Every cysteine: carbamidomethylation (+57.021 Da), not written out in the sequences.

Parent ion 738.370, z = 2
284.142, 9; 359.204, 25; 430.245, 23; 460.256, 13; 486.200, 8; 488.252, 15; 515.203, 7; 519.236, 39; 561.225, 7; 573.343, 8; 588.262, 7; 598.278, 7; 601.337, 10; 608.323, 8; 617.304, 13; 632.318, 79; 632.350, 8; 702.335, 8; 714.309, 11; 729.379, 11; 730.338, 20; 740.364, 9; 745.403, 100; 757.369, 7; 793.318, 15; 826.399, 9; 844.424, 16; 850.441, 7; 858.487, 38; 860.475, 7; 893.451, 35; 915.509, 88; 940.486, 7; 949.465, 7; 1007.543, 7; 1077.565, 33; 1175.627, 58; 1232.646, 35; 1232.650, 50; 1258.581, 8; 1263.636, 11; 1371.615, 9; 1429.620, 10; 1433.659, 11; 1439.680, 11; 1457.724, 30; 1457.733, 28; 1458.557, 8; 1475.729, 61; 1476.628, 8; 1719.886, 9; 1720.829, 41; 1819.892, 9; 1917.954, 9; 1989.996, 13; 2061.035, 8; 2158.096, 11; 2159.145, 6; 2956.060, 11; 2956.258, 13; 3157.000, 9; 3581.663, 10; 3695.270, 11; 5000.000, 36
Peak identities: 359.204 = y3 +PSR, 519.236 = y4 +C, 632.318 = y5 +I, 745.403 = y6 +I, 858.487 = y7 +L, 915.509 = y8 +G, 1175.627 = y10 +PY, 1232.646 = y11 +G, 844.424 = b8, 714.309 = b7-NH3, 940.486 = b9-NH3, 1475.729 = p
Sequence: NEGPYGLIICPSR, probability 0.99
PTMs: only the fixed ones
Molecular formula: C64H102N18O20S
Theoretical neutral mass: 1474.7238 Da
Intensity explained: 45%
Cleavages seen: 8 of 12
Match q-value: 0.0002
Observed mass: 1474.725 Da
Order not fixed by the main ion series: N1-E2, P4-Y5, P11-R13

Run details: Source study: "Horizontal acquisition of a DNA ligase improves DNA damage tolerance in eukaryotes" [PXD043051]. The sample comes from Adineta vaga. Digestion of the proteins employed trypsin. Instrument = timsTOF Pro.